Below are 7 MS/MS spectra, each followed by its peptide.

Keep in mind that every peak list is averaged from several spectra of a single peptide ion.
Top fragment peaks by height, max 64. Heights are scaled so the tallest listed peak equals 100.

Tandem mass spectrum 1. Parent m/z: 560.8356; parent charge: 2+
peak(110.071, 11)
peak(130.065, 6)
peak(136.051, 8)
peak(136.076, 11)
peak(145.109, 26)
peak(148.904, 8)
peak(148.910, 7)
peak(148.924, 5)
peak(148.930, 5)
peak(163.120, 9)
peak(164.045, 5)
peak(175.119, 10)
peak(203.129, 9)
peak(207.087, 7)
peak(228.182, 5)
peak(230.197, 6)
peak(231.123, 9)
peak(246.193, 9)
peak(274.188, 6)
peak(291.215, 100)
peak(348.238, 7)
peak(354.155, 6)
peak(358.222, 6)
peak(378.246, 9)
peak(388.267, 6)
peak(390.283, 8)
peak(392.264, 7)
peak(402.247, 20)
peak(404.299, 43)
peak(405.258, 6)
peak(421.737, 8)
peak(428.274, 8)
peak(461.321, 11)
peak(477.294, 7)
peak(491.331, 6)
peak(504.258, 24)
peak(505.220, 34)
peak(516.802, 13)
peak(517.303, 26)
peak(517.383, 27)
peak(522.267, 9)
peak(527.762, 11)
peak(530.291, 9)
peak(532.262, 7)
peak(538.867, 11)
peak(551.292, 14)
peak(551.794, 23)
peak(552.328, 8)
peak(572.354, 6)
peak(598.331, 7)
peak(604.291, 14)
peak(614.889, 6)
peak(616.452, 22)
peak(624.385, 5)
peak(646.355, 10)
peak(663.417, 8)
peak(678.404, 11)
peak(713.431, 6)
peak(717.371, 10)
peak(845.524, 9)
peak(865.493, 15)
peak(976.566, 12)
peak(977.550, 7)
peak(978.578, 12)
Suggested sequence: [iTRAQ4plex]-MNDVLIK[iTRAQ4plex]
Conf.: 0.99
Calculated mass: 1119.6566 Da
Explained intensity: 37%
Bond coverage: 5 of 6
Order not shown by the fragments: N2-D3
Fragment ions: {"intact tag": 145.109, "y1-NH3": 274.188, "y1": 291.215, "y2": 404.299, "b3": 505.220, "y3": 517.383, "precursor-NH3^2+": 552.328, "b4": 604.291, "y4": 616.452, "b5": 717.371, "y6": 845.524}

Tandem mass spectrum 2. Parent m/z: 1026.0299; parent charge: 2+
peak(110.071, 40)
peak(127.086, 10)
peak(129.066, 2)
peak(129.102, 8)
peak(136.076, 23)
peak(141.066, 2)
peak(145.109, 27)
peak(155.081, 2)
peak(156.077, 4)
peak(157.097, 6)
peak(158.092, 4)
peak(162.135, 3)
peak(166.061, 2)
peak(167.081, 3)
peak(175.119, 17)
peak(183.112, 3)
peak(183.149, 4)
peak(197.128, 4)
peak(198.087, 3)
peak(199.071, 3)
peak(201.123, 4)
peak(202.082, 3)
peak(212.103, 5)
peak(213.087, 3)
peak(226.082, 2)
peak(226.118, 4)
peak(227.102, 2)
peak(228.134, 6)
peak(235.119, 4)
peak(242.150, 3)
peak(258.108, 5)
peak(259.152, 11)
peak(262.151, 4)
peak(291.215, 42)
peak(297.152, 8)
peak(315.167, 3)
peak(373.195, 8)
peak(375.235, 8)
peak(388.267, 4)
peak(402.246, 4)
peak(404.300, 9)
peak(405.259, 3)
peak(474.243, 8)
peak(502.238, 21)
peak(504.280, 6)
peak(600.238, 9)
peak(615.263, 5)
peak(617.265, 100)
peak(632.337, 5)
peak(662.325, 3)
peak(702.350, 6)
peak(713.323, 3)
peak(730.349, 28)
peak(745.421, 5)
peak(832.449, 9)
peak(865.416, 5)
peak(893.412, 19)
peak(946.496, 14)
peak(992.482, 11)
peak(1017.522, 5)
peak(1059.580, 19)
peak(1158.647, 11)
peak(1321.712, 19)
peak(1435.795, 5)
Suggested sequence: [iTRAQ4plex]-NNEDIYVLNSLQEISR
Conf.: 0.99
Calculated mass: 2050.0453 Da
Explained intensity: 70%
Bond coverage: 15 of 15
Order not shown by the fragments: none
Fragment ions: {"immonium Y": 136.076, "intact tag": 145.109, "y1-NH3": 158.092, "y1": 175.119, "int(SL-H2O)": 183.112, "int(SL)": 201.123, "int(NS)": 202.082, "int(LN)": 228.134, "int(LQ)": 242.150, "int(QE)": 258.108, "b1": 259.152, "y2": 262.151, "int(LNS-H2O)": 297.152, "int(LNS)": 315.167, "b2": 373.195, "y3": 375.235, "a3": 474.243, "b3": 502.238, "y4": 504.280, "b4-NH3": 600.238, "b4": 617.265, "y5": 632.337, "a5": 702.350, "b5-NH3": 713.323, "b5": 730.349, "y6": 745.421, "y7": 832.449, "a6": 865.416, "b6": 893.412, "y8": 946.496, "b7": 992.482, "precursor-NH3^2+": 1017.522, "y9": 1059.580, "y10": 1158.647, "y11": 1321.712}

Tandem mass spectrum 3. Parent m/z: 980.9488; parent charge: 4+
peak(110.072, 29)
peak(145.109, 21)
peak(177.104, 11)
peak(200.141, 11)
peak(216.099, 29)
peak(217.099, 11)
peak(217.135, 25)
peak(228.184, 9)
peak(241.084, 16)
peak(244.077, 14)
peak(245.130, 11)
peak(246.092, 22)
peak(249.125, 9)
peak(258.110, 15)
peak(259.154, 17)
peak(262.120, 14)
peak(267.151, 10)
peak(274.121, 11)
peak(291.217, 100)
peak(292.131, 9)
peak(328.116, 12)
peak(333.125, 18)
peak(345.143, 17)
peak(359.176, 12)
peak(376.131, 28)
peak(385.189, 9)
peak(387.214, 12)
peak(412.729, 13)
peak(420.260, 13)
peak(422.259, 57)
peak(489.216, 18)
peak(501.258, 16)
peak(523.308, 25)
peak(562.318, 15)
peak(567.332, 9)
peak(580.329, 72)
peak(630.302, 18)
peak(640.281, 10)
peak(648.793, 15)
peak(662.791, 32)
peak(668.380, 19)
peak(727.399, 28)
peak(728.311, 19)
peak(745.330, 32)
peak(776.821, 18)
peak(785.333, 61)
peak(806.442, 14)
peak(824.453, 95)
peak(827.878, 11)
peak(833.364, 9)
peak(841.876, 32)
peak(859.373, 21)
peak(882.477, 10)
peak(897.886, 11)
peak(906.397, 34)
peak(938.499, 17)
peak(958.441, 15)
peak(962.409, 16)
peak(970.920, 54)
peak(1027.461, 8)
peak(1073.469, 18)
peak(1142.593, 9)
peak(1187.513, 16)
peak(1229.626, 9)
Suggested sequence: [iTRAQ4plex]-NQNEDNVDNHMNIEEISQEFFSGFNPFGTMK[iTRAQ4plex]
Conf.: 0.99
Calculated mass: 3919.7661 Da
Explained intensity: 81%
Bond coverage: 25 of 30
Order not shown by the fragments: S17-F21, G23-F24
Fragment ions: {"immonium H": 110.072, "intact tag": 145.109, "int(SQ)": 216.099, "int(PF-CO)": 217.135, "int(PF)": 245.130, "int(MN)": 246.092, "int(QE)": 258.110, "b1": 259.154, "int(FN)": 262.120, "int(FSG-H2O)": 274.121, "y1": 291.217, "int(FSG)": 292.131, "int(SQE)": 345.143, "int(MNI)": 359.176, "b2": 387.214, "y6^2+": 412.729, "y2": 422.259, "b3": 501.258, "y3": 523.308, "y4-H2O": 562.318, "y4": 580.329, "b4": 630.302, "b10^2+": 662.791, "y5": 727.399, "b11^2+": 728.311, "b5": 745.330, "b12-NH3^2+": 776.821, "b12^2+": 785.333, "y6-H2O": 806.442, "y6": 824.453, "b13-NH3^2+": 833.364, "b13^2+": 841.876, "b6": 859.373, "b14-NH3^2+": 897.886, "b14^2+": 906.397, "y7": 938.499, "b7": 958.441, "b15-NH3^2+": 962.409, "b15^2+": 970.920, "b16^2+": 1027.461, "b8": 1073.469, "y9": 1142.593, "b9": 1187.513, "y10": 1229.626}

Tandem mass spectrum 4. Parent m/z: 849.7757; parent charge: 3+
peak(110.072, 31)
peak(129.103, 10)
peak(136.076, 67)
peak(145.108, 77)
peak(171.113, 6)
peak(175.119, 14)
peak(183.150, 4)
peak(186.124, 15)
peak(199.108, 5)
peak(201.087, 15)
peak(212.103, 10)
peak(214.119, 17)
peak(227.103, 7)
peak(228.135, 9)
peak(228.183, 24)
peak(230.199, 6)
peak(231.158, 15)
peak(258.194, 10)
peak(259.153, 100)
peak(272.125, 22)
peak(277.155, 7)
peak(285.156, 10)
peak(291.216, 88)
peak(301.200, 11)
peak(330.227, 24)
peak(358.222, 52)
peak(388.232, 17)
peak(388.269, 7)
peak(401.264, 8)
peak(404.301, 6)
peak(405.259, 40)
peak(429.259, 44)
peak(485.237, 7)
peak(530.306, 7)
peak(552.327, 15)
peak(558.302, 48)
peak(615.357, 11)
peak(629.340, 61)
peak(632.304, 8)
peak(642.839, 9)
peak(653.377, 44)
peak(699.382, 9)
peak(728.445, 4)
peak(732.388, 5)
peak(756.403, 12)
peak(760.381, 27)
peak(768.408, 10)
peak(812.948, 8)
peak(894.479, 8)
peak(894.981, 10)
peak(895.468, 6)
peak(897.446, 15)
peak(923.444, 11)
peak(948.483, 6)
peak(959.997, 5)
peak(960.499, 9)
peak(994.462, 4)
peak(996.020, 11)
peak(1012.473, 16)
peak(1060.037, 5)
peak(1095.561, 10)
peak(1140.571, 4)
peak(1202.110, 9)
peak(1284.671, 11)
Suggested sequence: [iTRAQ4plex]-NVAEAMYLNIK[iTRAQ4plex]DEDTFNK[iTRAQ4plex]
Conf.: 0.99
Calculated mass: 2546.3052 Da
Explained intensity: 81%
Bond coverage: 17 of 17
Order not shown by the fragments: none
Fragment ions: {"immonium Y": 136.076, "intact tag": 145.108, "int(VA)": 171.113, "int(AE)": 201.087, "int(LN)": 228.135, "a1": 231.158, "b1": 259.153, "int(AEA)": 272.125, "int(YL)": 277.155, "y1": 291.216, "a2": 330.227, "b2": 358.222, "y2-NH3": 388.232, "a3": 401.264, "y2": 405.259, "b3": 429.259, "a4": 530.306, "y3": 552.327, "b4": 558.302, "int(NIK[iTRAQ4plex]D)": 615.357, "b5": 629.340, "int(K[iTRAQ4plex]DED)": 632.304, "y8^2+": 642.839, "y4": 653.377, "y9^2+": 699.382, "a6": 732.388, "y10^2+": 756.403, "b6": 760.381, "y5": 768.408, "y11^2+": 812.948, "y12^2+": 894.479, "y12^2+ isotope": 894.981, "y12^2+ 2nd isotope": 895.468, "y6": 897.446, "b7": 923.444, "y13^2+": 959.997, "y13^2+ isotope": 960.499, "y7-H2O": 994.462, "y7": 1012.473, "y15^2+": 1060.037, "y16^2+": 1095.561, "y8": 1284.671}

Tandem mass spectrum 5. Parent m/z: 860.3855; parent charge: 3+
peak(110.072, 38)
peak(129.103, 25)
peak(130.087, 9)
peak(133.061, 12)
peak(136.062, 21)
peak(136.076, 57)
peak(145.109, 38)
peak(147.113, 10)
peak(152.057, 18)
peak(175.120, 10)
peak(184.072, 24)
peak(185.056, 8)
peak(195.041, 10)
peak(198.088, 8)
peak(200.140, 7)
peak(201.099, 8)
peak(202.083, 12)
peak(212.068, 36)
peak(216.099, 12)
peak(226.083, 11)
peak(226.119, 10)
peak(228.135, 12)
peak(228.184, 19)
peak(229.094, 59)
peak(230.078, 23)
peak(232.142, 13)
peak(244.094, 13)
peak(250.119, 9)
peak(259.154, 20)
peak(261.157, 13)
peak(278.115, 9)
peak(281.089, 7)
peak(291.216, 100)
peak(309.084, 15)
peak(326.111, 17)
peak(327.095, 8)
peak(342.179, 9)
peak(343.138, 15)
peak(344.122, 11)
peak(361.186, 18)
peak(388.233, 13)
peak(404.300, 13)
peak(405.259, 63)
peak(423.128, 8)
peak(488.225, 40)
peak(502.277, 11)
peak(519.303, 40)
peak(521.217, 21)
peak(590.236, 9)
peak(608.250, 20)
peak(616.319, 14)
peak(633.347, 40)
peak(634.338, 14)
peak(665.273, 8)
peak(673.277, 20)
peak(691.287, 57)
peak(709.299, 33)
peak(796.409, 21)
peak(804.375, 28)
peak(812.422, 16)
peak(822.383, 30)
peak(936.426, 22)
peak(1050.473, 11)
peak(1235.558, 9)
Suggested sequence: [iTRAQ4plex]-SEC[Carbamidomethyl]STINNNYNNNNYNNNK[iTRAQ4plex]
Conf.: 0.99
Calculated mass: 2578.1346 Da
Explained intensity: 60%
Bond coverage: 13 of 18
Order not shown by the fragments: N9-N14
Fragment ions: {"immonium Y": 136.076, "intact tag": 145.109, "int(IN-CO)": 200.140, "int(NN-CO)": 201.099, "int(IN)": 228.135, "int(NN)": 229.094, "b1": 232.142, "int(NY-CO)": 250.119, "int(NY)": 278.115, "y1": 291.216, "int(INN)": 342.179, "int(NNN)": 343.138, "b2": 361.186, "y2-NH3": 388.233, "y2": 405.259, "y3-NH3": 502.277, "y3": 519.303, "b3": 521.217, "b4-H2O": 590.236, "b4": 608.250, "y4-NH3": 616.319, "y4": 633.347, "b5-H2O": 691.287, "b5": 709.299, "y5": 796.409, "b6-H2O": 804.375, "b6": 822.383, "b7": 936.426, "b8": 1050.473, "y9-NH3": 1235.558}

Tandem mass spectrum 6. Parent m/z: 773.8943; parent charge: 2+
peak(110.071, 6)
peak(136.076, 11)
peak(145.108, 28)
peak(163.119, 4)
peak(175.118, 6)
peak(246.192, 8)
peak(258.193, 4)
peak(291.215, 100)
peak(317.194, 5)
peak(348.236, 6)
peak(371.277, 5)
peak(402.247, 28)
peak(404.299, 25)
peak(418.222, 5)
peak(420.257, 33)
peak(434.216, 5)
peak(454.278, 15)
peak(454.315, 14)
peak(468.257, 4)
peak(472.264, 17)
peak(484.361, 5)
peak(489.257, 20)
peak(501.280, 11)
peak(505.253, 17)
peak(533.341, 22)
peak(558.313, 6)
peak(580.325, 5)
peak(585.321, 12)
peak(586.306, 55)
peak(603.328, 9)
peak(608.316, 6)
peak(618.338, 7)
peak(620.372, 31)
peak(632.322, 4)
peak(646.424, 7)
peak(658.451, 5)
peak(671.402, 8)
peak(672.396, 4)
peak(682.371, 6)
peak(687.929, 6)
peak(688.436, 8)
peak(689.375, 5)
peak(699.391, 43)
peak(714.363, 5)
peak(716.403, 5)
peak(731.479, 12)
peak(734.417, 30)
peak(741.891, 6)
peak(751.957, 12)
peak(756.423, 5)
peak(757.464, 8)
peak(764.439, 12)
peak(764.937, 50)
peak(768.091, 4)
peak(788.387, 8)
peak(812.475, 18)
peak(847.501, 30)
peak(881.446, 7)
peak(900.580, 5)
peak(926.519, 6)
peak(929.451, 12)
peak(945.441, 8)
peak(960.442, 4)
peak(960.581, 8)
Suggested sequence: [iTRAQ4plex]-SW[Oxidation]AISQEMYK[iTRAQ4plex]
Conf.: 0.99
Calculated mass: 1545.7741 Da
Explained intensity: 25%
Bond coverage: 7 of 9
Order not shown by the fragments: S1-W2, S5-Q6
Fragment ions: {"immonium Y": 136.076, "intact tag": 145.108, "y1": 291.215, "b2": 434.216, "y2": 454.278, "b3": 505.253, "y3": 585.321, "b4": 618.338, "y4": 714.363, "y6": 929.451, "b7-NH3": 945.441}

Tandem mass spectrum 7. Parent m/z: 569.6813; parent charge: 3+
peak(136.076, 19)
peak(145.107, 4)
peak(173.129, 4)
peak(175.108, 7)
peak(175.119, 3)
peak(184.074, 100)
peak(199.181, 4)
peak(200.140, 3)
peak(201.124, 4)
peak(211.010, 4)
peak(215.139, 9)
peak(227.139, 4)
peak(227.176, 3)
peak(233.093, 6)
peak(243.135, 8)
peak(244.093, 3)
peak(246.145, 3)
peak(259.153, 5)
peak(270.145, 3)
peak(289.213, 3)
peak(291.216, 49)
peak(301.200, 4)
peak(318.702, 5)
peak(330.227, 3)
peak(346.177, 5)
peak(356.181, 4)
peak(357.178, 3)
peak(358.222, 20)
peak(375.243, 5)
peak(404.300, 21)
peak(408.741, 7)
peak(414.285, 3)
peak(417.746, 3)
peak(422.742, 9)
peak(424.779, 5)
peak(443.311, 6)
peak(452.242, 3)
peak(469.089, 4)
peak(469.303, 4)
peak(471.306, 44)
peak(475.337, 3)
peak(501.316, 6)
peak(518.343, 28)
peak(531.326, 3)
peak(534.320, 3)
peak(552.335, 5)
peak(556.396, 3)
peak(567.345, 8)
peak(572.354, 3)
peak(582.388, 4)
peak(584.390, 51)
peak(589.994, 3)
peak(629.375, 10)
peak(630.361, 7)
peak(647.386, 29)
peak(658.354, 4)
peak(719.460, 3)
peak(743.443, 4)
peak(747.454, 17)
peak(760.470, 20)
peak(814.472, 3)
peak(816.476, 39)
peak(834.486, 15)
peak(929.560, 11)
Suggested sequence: [iTRAQ4plex]-NVILYSILENIK[iTRAQ4plex]
Conf.: 0.99
Calculated mass: 1706.0222 Da
Explained intensity: 66%
Bond coverage: 11 of 11
Order not shown by the fragments: none
Fragment ions: {"immonium Y": 136.076, "intact tag": 145.107, "int(SI-CO)": 173.129, "int(IL-CO)": 199.181, "int(SI)": 201.124, "int(LE-CO)": 215.139, "int(IL)": 227.176, "int(LE)": 243.135, "int(EN)": 244.093, "b1": 259.153, "y1": 291.216, "a2": 330.227, "int(LEN)": 357.178, "b2": 358.222, "y2": 404.300, "a3": 443.311, "b3": 471.306, "y3-NH3": 501.316, "y3": 518.343, "a4": 556.396, "b4": 584.390, "y4-H2O": 629.375, "y4-NH3": 630.361, "y4": 647.386, "a5": 719.460, "y5-NH3": 743.443, "b5": 747.454, "y5": 760.470, "b6-H2O": 816.476, "b6": 834.486, "b7-H2O": 929.560}

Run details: Taxonomy: Plasmodium falciparum. MS/MS fragmentation: HCD.